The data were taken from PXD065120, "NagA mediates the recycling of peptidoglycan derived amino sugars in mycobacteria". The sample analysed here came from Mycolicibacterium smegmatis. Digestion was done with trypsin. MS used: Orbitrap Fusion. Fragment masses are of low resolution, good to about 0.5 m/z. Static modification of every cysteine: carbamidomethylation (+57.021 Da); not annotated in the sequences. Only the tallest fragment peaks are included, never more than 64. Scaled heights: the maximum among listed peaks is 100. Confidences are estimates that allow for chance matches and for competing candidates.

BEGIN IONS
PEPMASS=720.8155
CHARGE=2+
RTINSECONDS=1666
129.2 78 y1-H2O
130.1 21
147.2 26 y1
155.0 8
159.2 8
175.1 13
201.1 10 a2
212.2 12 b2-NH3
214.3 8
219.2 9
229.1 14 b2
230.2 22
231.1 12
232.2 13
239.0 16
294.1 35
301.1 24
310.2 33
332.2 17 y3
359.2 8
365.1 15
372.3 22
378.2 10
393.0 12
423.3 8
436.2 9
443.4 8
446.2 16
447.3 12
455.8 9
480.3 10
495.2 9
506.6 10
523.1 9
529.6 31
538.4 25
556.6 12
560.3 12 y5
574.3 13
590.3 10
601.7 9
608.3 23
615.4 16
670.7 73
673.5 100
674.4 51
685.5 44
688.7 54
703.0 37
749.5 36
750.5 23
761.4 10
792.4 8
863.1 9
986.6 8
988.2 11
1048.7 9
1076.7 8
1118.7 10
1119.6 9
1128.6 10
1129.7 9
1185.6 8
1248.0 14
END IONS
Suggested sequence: NNDDGTYTIDGQK [0.90]
Mods: none
Formula: C58H89N17O26
Calculated monoisotopic mass: 1439.6165 Da
Explained intensity: 14%
Bonds covered: 4 of 12
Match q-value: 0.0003
Species: Mycolicibacterium smegmatis
Order taken from the database: D3-T8, I9-D10, G11-Q12